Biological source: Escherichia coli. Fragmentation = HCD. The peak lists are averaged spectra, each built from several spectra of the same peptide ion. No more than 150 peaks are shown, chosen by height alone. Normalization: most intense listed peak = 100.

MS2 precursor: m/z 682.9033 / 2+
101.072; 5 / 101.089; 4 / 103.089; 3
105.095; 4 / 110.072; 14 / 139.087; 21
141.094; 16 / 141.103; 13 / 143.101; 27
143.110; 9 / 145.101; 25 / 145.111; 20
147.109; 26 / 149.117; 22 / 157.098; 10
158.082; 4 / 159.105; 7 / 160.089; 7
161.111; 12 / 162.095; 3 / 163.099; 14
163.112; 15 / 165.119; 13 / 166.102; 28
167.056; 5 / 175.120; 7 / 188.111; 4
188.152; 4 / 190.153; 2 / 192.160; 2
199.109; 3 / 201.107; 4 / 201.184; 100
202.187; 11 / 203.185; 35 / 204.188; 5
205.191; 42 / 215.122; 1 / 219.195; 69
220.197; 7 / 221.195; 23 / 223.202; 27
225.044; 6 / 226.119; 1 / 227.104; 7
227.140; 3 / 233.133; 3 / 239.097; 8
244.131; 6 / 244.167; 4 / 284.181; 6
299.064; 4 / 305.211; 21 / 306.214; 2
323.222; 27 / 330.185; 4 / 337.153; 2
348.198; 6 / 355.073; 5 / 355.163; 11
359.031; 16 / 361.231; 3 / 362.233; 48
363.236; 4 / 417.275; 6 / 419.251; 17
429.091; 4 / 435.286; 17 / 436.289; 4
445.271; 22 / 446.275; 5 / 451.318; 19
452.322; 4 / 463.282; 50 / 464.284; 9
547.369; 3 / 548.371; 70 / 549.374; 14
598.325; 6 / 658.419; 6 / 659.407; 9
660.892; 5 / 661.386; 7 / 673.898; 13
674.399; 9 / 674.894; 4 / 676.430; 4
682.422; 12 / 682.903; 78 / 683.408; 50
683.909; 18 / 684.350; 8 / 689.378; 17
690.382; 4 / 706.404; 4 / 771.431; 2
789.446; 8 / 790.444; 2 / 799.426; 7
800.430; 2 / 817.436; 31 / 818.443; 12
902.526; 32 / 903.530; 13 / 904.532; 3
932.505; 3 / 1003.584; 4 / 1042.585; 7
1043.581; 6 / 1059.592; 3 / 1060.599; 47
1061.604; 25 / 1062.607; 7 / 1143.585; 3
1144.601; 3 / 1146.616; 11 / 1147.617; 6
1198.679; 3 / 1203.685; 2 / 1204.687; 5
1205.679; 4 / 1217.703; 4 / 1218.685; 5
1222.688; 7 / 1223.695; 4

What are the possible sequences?
(itraq8)-GTPEQPK(itraq8)
Match probability: 99%

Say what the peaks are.
682.903 (parent++), 548.371 (y2), 463.282 (b2), 683.408 (parent++ 13C), 362.233 (b1), 902.526 (y5), 817.436 (b5), 445.271 (b2-H2O), 305.211 (whole tag), 451.318 (y1), 683.909 (parent++ 13C2), 435.286 (a2), 689.378 (b4), 549.374 (y2 13C), 673.898 (parent-H2O++), 903.530 (y5 13C), 818.443 (b5 13C), 355.163 (internal PEQ), 674.399 (parent-H2O++ 13C), 659.407 (y3-NH3), 464.284 (b2 13C), 789.446 (a5), 661.386 (a4), 799.426 (b5-H2O), 658.419 (y3-H2O), 101.072 (immonium Q), 446.275 (b2-H2O 13C), 452.322 (y1 13C), 363.236 (b1 13C), 690.382 (b4 13C), 674.894 (parent-H2O++ 13C2), 676.430 (y3), 436.289 (a2 13C), 904.532 (y5 13C2), 790.444 (a5 13C), 337.153 (internal PEQ-H2O), 306.214 (whole tag 13C), 800.430 (b5-H2O 13C)

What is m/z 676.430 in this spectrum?
That peak, m/z 676.430, is y3: the last 3 residues (QPK), charge 1+.